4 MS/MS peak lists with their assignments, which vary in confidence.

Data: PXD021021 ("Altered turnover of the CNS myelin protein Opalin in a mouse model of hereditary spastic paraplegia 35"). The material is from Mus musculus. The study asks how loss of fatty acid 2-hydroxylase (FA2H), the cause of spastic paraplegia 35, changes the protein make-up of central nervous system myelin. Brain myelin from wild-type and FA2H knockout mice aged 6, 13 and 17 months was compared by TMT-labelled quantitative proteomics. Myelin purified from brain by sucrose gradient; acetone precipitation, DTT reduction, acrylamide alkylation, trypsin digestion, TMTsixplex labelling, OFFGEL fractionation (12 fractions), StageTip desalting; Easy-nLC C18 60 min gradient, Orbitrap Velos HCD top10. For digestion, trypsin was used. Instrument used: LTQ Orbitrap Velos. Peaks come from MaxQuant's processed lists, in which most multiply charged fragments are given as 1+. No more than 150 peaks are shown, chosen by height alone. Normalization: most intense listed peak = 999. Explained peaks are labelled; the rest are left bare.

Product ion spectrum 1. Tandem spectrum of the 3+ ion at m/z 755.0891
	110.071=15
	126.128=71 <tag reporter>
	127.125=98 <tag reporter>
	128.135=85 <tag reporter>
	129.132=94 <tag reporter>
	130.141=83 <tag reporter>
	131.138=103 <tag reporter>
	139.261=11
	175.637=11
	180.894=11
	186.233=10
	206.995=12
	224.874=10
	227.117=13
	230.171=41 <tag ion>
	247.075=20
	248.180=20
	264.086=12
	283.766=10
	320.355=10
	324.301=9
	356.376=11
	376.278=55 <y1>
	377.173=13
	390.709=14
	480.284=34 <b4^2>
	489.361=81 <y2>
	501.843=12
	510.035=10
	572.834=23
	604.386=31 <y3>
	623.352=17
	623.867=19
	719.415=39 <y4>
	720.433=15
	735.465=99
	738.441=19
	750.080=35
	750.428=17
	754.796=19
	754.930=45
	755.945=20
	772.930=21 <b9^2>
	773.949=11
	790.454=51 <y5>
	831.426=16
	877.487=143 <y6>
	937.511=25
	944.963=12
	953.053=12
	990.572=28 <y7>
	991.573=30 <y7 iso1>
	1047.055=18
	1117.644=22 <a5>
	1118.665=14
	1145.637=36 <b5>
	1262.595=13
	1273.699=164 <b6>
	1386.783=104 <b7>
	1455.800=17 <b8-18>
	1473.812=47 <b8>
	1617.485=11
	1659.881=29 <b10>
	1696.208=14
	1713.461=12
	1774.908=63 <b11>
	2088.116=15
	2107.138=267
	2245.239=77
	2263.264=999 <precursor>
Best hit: (+229.16)-EK(+229.16)N(+0.98)QWQLSADDLK(+229.16) [0.65]; or (+229.16)-EK(+229.16)NQ(+0.98)WQLSADDLK(+229.16) [0.30]
Organism: Mus musculus

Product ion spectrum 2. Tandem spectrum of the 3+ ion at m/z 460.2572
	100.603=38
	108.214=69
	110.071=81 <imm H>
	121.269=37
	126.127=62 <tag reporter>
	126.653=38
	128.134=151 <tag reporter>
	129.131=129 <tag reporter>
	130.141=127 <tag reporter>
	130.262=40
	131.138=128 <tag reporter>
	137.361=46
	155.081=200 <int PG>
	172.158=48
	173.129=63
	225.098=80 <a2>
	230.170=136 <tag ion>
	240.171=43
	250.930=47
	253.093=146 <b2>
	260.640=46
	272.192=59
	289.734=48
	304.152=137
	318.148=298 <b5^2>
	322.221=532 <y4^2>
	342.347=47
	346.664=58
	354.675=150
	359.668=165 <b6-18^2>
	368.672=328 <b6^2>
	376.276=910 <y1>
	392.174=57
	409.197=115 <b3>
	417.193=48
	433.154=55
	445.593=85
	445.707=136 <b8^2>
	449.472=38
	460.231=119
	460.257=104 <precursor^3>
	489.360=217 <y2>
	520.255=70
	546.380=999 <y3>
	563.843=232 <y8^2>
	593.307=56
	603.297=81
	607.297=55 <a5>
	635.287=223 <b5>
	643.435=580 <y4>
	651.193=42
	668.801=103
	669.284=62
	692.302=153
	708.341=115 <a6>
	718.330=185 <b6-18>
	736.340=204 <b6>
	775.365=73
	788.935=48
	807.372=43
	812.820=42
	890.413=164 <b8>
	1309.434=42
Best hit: DHRPETPGIK(+229.16) [0.98]
Modifications: a TMT 6/10/11-plex tag on K10
Monoisotopic mass: 1377.7568 Da
Mass error: -5.1 ppm
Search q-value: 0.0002
Organism: Mus musculus

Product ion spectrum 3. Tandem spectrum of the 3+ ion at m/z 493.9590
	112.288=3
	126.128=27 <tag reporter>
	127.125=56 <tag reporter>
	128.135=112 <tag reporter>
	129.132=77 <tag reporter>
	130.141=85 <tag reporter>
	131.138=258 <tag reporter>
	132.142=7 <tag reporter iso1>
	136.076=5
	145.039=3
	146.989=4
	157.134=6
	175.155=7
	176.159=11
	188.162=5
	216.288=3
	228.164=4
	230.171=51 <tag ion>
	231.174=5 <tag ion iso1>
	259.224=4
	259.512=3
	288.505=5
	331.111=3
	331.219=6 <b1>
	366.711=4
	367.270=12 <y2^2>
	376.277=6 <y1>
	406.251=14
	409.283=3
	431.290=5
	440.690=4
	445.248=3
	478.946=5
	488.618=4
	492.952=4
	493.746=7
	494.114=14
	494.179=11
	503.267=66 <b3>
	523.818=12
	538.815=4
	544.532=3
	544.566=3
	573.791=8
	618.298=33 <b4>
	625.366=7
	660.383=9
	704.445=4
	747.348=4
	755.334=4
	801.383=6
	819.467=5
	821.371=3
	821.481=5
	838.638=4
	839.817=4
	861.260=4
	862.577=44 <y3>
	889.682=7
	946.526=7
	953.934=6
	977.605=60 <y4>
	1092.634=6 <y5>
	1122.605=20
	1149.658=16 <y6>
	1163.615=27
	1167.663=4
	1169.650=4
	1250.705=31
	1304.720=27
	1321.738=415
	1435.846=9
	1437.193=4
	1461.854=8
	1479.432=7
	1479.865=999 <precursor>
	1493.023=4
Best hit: (+229.16)-TGN(+0.98)DEK(+229.16)K(+229.16) [0.90]
Modifications: a TMT 6/10/11-plex tag on the N-terminus, deamidation on N3, a TMT 6/10/11-plex tag on K6 and a TMT 6/10/11-plex tag on K7
Monoisotopic mass: 1478.8549 Da
Mass error: +0.2 ppm
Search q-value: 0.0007
Organism: Mus musculus

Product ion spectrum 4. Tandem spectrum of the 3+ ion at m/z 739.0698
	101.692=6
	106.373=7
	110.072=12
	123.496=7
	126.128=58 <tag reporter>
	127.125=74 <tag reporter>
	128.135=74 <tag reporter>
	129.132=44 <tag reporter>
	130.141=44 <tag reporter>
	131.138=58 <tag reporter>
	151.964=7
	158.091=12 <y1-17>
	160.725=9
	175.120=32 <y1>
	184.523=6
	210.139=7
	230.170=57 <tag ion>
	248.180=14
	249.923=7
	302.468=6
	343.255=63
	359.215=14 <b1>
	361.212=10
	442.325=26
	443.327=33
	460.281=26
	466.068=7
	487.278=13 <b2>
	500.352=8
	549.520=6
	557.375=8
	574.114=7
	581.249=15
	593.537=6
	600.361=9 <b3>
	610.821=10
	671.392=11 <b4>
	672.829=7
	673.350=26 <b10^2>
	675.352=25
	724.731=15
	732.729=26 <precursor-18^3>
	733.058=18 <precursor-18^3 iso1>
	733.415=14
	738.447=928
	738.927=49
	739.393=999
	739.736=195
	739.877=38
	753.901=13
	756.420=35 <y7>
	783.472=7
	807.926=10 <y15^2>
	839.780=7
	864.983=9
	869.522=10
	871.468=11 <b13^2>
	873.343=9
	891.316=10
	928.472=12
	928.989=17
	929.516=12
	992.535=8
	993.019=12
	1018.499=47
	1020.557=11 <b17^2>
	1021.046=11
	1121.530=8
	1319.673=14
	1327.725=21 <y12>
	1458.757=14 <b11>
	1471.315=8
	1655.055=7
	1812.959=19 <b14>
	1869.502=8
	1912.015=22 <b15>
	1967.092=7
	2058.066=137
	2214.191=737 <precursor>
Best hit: (+229.16)-EQIASEQSSRLPWAVAGR with an M+1 precursor [0.99]
Modifications: a TMT 6/10/11-plex tag on the N-terminus
Monoisotopic mass: 2213.1756 Da
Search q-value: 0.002
Organism: Mus musculus